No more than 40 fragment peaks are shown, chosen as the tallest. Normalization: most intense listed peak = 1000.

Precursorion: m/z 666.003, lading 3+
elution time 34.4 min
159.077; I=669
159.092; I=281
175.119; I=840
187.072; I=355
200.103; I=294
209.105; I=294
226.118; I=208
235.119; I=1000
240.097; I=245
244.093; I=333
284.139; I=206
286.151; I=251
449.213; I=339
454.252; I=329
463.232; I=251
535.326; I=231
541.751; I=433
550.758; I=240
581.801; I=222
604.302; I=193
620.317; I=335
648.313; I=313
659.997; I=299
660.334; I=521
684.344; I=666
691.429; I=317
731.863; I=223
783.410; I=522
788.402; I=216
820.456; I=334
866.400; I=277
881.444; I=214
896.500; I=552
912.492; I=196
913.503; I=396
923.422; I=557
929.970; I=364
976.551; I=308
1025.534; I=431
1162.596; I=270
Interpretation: HPWLHYHELVTEHAAR (confidence 99%)
Modified residues: none; Share of listed intensity explained: 58%; Bond coverage: 11 of 15; Protein: Kynureninase (kynU, Q1DDU5); Protein's organism: Myxococcus xanthus
Ions assigned: imm W = 159.092; y1 = 175.119; int(HA) = 209.105; b2 = 235.119; int(PW) = 284.139; y4 = 454.252; b8-H2O 2+ = 541.751; b8 2+ = 550.758; y10 2+ = 581.801; y15 3+ = 620.317; precursor-H2O 3+ = 659.997; precursor-NH3 3+ = 660.334; y6 = 684.344; y12 2+ = 731.863; y7 = 783.410; y13 2+ = 788.402; y14 2+ = 881.444; y8 = 896.500; y15 2+ = 929.970; y9 = 1025.534; y10 = 1162.596

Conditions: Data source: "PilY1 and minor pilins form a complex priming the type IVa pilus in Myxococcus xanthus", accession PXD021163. The sample derives from Myxococcus xanthus DK 1622. Experimental condition: strain: DK1622 derivative. Proteins were digested with trypsin. Acquisition instrument: Q Exactive.